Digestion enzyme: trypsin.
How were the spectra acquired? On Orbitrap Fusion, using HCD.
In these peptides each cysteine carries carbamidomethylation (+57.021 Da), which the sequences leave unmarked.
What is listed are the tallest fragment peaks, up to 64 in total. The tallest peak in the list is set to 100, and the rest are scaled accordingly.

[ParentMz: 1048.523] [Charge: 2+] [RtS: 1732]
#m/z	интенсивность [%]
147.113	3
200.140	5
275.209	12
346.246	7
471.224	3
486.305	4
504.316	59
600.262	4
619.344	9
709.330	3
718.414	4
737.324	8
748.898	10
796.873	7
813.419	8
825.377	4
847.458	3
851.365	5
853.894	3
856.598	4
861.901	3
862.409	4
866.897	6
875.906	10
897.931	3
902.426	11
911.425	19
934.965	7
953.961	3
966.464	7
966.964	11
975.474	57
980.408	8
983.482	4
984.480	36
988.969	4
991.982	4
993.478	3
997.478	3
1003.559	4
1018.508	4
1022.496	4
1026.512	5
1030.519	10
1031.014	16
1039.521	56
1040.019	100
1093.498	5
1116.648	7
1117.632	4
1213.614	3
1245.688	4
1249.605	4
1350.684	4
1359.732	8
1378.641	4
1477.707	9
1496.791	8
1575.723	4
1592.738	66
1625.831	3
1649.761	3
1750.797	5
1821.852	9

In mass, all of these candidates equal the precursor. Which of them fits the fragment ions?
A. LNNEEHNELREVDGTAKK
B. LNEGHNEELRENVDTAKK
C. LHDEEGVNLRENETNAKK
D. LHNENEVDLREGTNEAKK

A.

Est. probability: 0.99
Assigned peaks:
* 147.11 = y1
* 275.21 = y2
* 346.25 = y3
* 504.32 = y5
* 619.34 = y6
* 718.41 = y7
* 847.46 = y8
* 1003.56 = y9
* 1116.65 = y10
* 1245.69 = y11
* 1359.73 = y12
* 1496.79 = y13
* 748.90 = y13 2+
* 1625.83 = y14
* 813.42 = y14 2+
* 934.97 = y16 2+
* 991.98 = y17 2+
* 471.22 = b4
* 600.26 = b5
* 737.32 = b6
* 851.37 = b7
* 980.41 = b8
* 1093.50 = b9
* 1249.61 = b10
* 1378.64 = b11
* 1477.71 = b12
* 1592.74 = b13
* 796.87 = b13 2+
* 1649.76 = b14
* 825.38 = b14 2+
* 1750.80 = b15
* 875.91 = b15 2+
* 1821.85 = b16
* 911.43 = b16 2+
* 975.47 = b17 2+
* 486.31 = y5-H2O
* 983.48 = y17-NH3 2+
* 1575.72 = b13-NH3
* 866.90 = b15-H2O 2+
* 902.43 = b16-H2O 2+
* 966.46 = b17-H2O 2+
* 966.96 = b17-NH3 2+
* 200.14 = a2
* 709.33 = a6
* 1039.52 = precursor-H2O 2+
* 1040.02 = precursor-NH3 2+